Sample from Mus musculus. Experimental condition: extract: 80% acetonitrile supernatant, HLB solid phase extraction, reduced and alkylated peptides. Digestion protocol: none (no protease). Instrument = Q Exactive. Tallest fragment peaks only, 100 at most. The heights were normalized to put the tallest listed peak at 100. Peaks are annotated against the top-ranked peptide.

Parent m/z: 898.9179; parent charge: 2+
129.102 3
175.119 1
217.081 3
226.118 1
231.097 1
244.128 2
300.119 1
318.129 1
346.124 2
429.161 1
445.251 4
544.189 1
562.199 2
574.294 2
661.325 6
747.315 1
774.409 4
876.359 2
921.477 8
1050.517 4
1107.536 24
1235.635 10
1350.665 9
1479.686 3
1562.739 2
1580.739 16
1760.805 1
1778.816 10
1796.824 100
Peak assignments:
175.119,y1 +R
445.251,y5
574.294,y6 +E
661.325,y7 +S
774.409,y8 +L
921.477,y9 +F
1050.517,y10 +E
1107.536,y11 +G
1235.635,y12 +K
1350.665,y13 +D
1580.739,y15 +TE
217.081,b2 +TD
318.129,b3 +T
562.199,b5 +ED
747.315,b7 +KG
876.359,b8 +E
1562.739,y15-H2O
300.119,b3-H2O
429.161,b4-H2O
544.189,b5-H2O
1796.824,p
231.097,int. TE
244.128,int. DK
346.124,int. DTE
Ranked matches:
- TDTEDKGEFLSEGGGVR: 0.99
Monoisotopic mass: 1795.8224 Da
Share of listed intensity explained: 92%
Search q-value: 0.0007
Protein's organism: Mus musculus
Precursor neutral mass: 1795.821 Da